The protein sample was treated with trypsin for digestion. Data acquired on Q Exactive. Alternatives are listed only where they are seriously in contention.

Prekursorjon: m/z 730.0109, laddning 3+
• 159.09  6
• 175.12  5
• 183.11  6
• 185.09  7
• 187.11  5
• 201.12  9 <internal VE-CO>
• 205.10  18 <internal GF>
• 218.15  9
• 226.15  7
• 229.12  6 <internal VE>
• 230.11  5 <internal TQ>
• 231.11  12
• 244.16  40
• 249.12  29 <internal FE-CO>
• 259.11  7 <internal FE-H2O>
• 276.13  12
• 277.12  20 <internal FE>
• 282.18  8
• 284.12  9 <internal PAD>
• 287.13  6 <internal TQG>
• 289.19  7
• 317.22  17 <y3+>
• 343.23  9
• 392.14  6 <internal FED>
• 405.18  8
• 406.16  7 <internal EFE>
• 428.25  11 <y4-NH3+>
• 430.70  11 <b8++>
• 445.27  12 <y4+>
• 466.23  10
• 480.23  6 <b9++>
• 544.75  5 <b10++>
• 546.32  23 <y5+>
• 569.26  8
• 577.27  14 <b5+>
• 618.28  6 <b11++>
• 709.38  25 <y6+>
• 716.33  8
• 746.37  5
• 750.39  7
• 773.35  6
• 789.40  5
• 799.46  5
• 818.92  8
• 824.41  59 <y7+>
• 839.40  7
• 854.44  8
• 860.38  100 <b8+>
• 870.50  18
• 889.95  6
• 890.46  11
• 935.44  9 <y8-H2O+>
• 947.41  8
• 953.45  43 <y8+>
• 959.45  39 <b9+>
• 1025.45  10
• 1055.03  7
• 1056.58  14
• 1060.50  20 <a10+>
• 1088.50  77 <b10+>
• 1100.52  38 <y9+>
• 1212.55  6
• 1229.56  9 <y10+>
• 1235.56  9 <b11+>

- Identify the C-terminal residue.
  Residue: lysine (K).

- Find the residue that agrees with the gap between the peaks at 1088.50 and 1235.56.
  Gap of 147.06 observed, consistent with residue mass 147.07 for phenylalanine (F).

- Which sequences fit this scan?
  SGFERPADVEFEDYTQGIK - 0.99

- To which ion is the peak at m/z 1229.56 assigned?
  m/z 1229.56 represents y10+, namely the last 10 residues (EFEDYTQGIK), charge 1+.

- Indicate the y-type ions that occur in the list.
  y3, y4, y5, y6, y7, y8, y9 and y10.

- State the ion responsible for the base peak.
  m/z: 860.38 | Ion: b8+ | Description: the first 8 residues (SGFERPAD), charge 1+

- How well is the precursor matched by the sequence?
  The calculated m/z equals 730.0113; accordingly, the error equals -0.5 ppm.